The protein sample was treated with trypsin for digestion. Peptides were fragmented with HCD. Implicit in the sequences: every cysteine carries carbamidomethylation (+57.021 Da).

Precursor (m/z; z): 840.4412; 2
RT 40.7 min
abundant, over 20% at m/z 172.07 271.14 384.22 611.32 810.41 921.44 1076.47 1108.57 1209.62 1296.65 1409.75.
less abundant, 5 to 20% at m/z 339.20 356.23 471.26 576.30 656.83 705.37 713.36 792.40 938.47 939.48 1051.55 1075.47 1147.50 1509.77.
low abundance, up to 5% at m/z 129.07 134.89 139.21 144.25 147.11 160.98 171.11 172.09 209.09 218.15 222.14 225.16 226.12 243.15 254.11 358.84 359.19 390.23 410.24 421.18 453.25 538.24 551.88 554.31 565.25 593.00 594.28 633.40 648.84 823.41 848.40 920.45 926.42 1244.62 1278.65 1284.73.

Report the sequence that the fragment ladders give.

A neutral mass of 1678.868 Da follows from the precursor at m/z 840.4412 with charge 2+.

y-ion ladder, read starting at the C-terminus, from H2O plus a proton (19.018):
y1 147.11: +128.09 = K
y2 218.15: +71.04 = A
y4 390.23: +172.08 = possibly A + T (order not shown)
y? 576.30: +186.07 = possibly W, or A + D, or E + G (order not shown)
y? 713.36: +137.06 = H
y? 810.41: +97.05 = P
y? 938.47: +128.06 = Q
y? 1051.55: +113.08 = L/I
y? 1108.57: +57.02 = G
y? 1209.62: +101.05 = T
y? 1296.65: +87.03 = S
y? 1409.75: +113.10 = L/I
Gap between the last y ion and the whole peptide (MH+): 270.13 = possibly N + R (order not shown)

b ladder (N-terminus first), start = proton (1.007):
b? 172.07: +171.06 = possibly G + N (order not shown)
b? 271.14: +99.07 = V
b? 384.22: +113.08 = L/I
b? 471.26: +87.04 = S

So far the sequence reads <171.06>VLSTGLQPH<186.07><172.08>AK, with masses in place of the unread parts. L is written for L/I.

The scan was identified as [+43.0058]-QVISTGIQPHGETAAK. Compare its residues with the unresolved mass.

[+43.0058]-Q weighs 171.064, for the gap of 171.06.
GE weighs 186.064, for the gap of 186.07.
TA weighs 172.085, for the gap of 172.08.
Whole peptide: calculated 1678.864 Da, measured 1678.868.

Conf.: 99%
Peak labels: 147.11 [y1]; 171.11 [internal GI]; 172.07 [b1]; 218.15 [y2]; 226.12 [internal QP]; 243.15 [a2]; 254.11 [b2-17]; 271.14 [b2]; 339.20 [internal IQP]; 356.23 [a3]; 359.19 [internal ISTG]; 384.22 [b3]; 390.23 [y4]; 421.18 [internal PHGE]; 453.25 [b4-18]; 471.26 [b4]; 576.30 [y6]; 611.32 [b6-18]; 705.37 [y14^2]; 713.36 [y7]; 792.40 [y8-18]; 810.41 [y8]; 920.45 [y9-18]; 921.44 [y9-17]; 938.47 [y9]; 939.48 [y9 M+1]; 1051.55 [y10]; 1108.57 [y11]; 1209.62 [y12]; 1278.65 [y13-18]; 1296.65 [y13]; 1409.75 [y14]